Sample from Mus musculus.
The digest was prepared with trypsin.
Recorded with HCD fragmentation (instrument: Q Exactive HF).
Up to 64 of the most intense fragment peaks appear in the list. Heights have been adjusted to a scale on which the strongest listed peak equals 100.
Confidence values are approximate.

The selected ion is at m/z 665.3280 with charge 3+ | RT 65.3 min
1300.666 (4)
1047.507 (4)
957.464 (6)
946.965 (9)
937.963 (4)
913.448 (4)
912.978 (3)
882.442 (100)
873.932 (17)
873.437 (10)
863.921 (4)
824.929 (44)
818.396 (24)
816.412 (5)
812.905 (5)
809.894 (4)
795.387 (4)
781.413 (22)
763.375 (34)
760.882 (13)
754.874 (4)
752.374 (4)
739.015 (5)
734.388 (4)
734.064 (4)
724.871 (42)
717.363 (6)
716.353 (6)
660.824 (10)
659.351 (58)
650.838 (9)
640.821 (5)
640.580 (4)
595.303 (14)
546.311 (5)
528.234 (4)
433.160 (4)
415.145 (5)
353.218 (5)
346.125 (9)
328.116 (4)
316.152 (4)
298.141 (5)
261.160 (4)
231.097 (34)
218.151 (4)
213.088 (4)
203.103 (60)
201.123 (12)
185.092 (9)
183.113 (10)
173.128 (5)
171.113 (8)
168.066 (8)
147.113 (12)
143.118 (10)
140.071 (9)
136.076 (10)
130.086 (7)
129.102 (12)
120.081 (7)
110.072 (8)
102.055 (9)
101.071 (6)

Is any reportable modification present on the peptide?
No reportable modification.

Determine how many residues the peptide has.
Length: 16 residues.

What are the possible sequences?
TEDSLMPEEEFLRRNK
Certainty: 99%
Other contenders: none found

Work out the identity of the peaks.
102.055  Imm-E
120.081  Imm-F
129.102  y1-H2O
130.086  y1-NH3
147.113  y1
173.128  internal SL-CO
183.113  internal SL-H2O
201.123  internal SL
203.103  a2
213.088  b2-H2O
231.097  b2
261.160  internal FL
298.141  internal DSL-H2O
316.152  internal DSL
328.116  b3-H2O
346.125  b3
415.145  b4-H2O
433.160  b4
528.234  b5-H2O
650.838  y10-NH3++
659.351  y10++
716.353  y11-NH3++
724.871  y11++
781.413  y12++
816.412  y13-NH3++
824.929  y13++
873.437  y14-H2O++
873.932  y14-NH3++
882.442  y14++
937.963  y15-H2O++
946.965  y15++
1300.666  y10-NH3